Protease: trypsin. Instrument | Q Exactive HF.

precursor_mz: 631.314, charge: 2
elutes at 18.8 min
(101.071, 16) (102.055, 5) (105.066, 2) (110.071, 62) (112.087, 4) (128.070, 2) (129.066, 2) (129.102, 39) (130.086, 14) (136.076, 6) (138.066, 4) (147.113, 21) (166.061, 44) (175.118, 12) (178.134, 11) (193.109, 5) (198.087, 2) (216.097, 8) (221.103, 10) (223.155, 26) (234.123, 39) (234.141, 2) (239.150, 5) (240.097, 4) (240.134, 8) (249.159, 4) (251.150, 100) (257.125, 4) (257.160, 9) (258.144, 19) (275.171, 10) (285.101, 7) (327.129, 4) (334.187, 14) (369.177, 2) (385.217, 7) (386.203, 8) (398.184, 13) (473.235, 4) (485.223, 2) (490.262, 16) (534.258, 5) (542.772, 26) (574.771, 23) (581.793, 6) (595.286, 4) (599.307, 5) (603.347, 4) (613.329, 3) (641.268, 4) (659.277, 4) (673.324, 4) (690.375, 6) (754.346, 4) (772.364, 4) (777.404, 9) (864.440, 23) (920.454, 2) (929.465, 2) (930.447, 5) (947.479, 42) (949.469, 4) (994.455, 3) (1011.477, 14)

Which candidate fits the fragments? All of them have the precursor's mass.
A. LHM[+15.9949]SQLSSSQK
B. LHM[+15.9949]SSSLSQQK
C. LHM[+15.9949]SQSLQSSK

The answer is LHM[+15.9949]SSSLSQQK, option B. The number of matched b and y ions is 9 for A, 14 for B and 9 for C.

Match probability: 99%
Fragment matches: y1 = 147.113, y2 = 275.171, y4 = 490.262, y5 = 603.347, y6 = 690.375, y7 = 777.404, y8 = 864.440, y9 = 1011.477, y10²⁺ = 574.771, b2 = 251.150, b3 = 398.184, b4 = 485.223, b6 = 659.277, b7 = 772.364, y1-H2O = 129.102, y1-NH3 = 130.086, y2-H2O = 257.160, y2-NH3 = 258.144, y3-H2O = 385.217, y3-NH3 = 386.203, y4-NH3 = 473.235, y9-CH4SO = 947.479, y9-NH3 = 994.455, y10-CH4SO²⁺ = 542.772, b3-CH4SO = 334.187, b6-CH4SO = 595.286, b6-H2O = 641.268, b7-H2O = 754.346, a2 = 223.155, int. SQ-H2O = 198.087, int. SQ = 216.097, int. QQ = 257.125, int. HM[+15.9949] = 285.101, immonium Q = 101.071, immonium H = 110.071